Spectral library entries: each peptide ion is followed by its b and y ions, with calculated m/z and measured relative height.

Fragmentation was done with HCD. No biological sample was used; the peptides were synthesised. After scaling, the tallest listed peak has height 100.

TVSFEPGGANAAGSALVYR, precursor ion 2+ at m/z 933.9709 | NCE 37
175.119 10 y1
201.123 23 b2
288.155 12 b3
338.182 7 y2
435.224 1 b4
437.251 5 y3
550.335 4 y4
564.266 1 b5
621.372 3 y5
652.341 11 y14^2+
708.404 4 y6
765.425 21 y7
836.462 23 y8
907.500 16 y9
1021.543 15 y10
1092.580 5 y11
1149.601 10 y12
1206.623 15 y13
1303.675 100 y14
1432.718 7 y15
1579.786 2 y16
1666.818 3 y17

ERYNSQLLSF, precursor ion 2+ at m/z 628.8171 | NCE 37
166.086 71 y1
253.118 57 y2
286.151 5 b2
325.648 9 b5^2+
389.678 3 b6^2+
446.220 2 b7^2+
449.214 2 b3
563.257 12 b4
650.289 15 b5
778.348 100 b6
891.432 75 b7
1004.516 21 b8
1091.548 5 b9

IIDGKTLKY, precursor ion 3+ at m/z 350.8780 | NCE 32
182.081 100 y1
227.175 8 b2
310.176 95 y2
326.705 2 y5^2+
342.202 3 b3
355.216 20 y6^2+
371.229 5 b7^2+
412.729 25 y7^2+
423.260 23 y3
469.271 18 y8^2+
524.308 38 y4
628.366 8 b6
652.403 8 y5
709.424 36 y6
824.451 61 y7

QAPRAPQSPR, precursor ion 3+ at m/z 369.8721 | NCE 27
136.589 1 y2^2+
175.119 4 y1
180.106 1 y3^2+
200.103 2 b2
272.172 8 y2
292.661 3 y5^2+
311.177 1 b6^2+
328.180 1 y6^2+
359.204 18 y3
406.230 4 y7^2+
453.257 1 b4
454.757 100 y8^2+
467.249 1 b9^2+
487.262 6 y4
490.275 10 y9^2+
584.315 6 y5
621.347 4 b6
655.352 3 y6

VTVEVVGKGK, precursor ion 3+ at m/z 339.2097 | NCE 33
147.113 7 y1
195.129 1 y4^2+
201.123 100 b2
204.134 44 y2
244.663 4 y5^2+
300.192 2 b3
332.229 22 y3
389.251 78 y4
429.234 6 b4
488.319 66 y5
587.388 39 y6
716.430 47 y7
815.499 2 y8

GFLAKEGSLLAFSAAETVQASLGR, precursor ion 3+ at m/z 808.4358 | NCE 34
175.119 57 y1
205.097 17 b2
232.140 26 y2
318.181 22 b3
432.257 21 y4
503.294 46 y5
508.792 24 b10^2+
544.311 19 b11^2+
631.352 88 y6
646.356 26 b6
730.421 41 y7
790.409 45 b8
831.468 78 y8
903.493 49 b9
960.511 89 y9
996.525 20 b20^2+
1031.548 100 y10
1087.615 47 b11
1102.585 42 y11
1189.617 52 y12
1407.723 20 y14

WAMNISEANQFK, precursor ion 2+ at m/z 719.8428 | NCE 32
147.113 9 y1
258.124 75 b2
294.181 11 y2
389.164 16 b3
422.240 9 y3
503.207 9 b4
536.283 15 y4
607.320 30 y5
616.291 7 b5
703.323 2 b6
736.362 18 y6
823.394 100 y7
832.366 1 b7
936.479 31 y8
1017.446 2 b9
1050.521 36 y9
1181.562 40 y10
1252.599 22 y11

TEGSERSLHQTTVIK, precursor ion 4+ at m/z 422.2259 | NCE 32
147.113 100 y1
231.098 23 b2
260.197 35 y2
288.119 3 b3
359.265 7 y3
374.167 2 b7^2+
413.743 16 y7^2+
460.313 12 y4
466.928 3 y12^3+
476.236 8 b13^3+
485.935 58 y13^3+
499.239 12 b9^2+
528.950 22 y14^3+
561.361 20 y5
563.268 18 b10^2+
613.792 16 b11^2+
689.419 19 y6
699.889 4 y12^2+
728.399 8 y13^2+
826.478 4 y7
860.411 6 b8
997.470 4 b9

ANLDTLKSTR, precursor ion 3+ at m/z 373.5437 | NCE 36
175.119 51 y1
186.087 15 b2
246.150 7 y4^2+
276.167 18 y2
302.692 9 y5^2+
353.216 18 y6^2+
363.199 81 y3
410.730 12 y7^2+
467.272 2 y8^2+
491.294 100 y4
604.378 46 y5
705.425 39 y6
820.452 34 y7
933.536 2 y8

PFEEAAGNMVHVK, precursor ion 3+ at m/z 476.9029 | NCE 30
147.113 44 y1
192.124 4 y3^2+
245.128 43 b2
246.181 41 y2
307.178 16 y5^2+
364.200 6 y6^2+
374.171 50 b3
383.240 72 y3
392.710 22 y7^2+
428.229 12 y8^2+
482.309 64 y4
503.214 79 b4
574.251 100 b5
592.264 13 b11^2+
613.349 74 y5
645.288 18 b6
702.309 17 b7
727.392 31 y6
784.413 74 y7
816.352 21 b8
855.451 30 y8
926.488 18 y9
1055.530 9 y10